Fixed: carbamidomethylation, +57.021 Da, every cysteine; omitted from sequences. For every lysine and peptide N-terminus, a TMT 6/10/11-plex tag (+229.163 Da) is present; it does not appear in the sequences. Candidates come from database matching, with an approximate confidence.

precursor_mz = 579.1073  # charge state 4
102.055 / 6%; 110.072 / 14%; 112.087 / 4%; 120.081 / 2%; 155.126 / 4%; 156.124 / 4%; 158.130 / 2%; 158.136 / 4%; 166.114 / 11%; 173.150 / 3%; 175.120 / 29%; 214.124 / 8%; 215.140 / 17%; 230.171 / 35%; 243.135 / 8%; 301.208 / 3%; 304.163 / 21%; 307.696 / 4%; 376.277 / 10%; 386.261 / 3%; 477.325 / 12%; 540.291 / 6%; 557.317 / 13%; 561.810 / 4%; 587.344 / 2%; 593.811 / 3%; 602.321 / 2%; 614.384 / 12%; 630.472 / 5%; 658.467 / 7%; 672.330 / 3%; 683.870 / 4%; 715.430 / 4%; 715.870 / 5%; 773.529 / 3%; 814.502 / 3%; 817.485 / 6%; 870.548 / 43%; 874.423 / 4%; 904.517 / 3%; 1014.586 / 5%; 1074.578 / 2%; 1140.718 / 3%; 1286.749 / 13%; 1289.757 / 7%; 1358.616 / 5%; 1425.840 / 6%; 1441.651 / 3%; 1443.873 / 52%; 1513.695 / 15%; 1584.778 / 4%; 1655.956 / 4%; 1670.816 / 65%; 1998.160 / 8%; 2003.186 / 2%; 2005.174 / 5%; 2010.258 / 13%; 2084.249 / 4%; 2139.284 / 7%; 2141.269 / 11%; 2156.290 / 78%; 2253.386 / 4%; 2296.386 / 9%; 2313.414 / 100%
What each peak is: 175.12 y1, 304.16 y2, 672.33 y6, 1443.87 y9, 1655.96 y11, 301.21 b1, 658.47 b2, 870.55 b4, 2010.26 b11, 2139.28 b12, 630.47 a2, 2313.41 precursor, 102.06 immonium E, 112.09 immonium R-NH3, 230.17 tag ion
Shortlist:
#1 AKPN[+0.9840]GKKPAAEER (prob. 98%)
Modifications: deamidation on N4 | Precursor mass error: +0.6 ppm | Matched intensity: 44% | Observed mass: 2312.400 Da | Order not fixed by the main ion series: P3-N4, G5-K7, P8-E11

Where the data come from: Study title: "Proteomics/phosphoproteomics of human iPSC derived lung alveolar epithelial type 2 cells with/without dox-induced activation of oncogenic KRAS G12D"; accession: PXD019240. Derived from Homo sapiens. The sample: strain: iPSC line with NKX2-1 GFP and SFTPC tdTomato reporters; material: iPSC-derived alveolar epithelial type 2 cells; genotype: doxycycline-inducible KRAS G12D in AAVS1; extract: whole proteome; tmt mix: doxycycline vs vehicle. Proteins were cut into peptides with trypsin. Measurements were performed with Q Exactive HF-X as the instrument. Charge deconvolution was applied to those fragments whose charge was readable.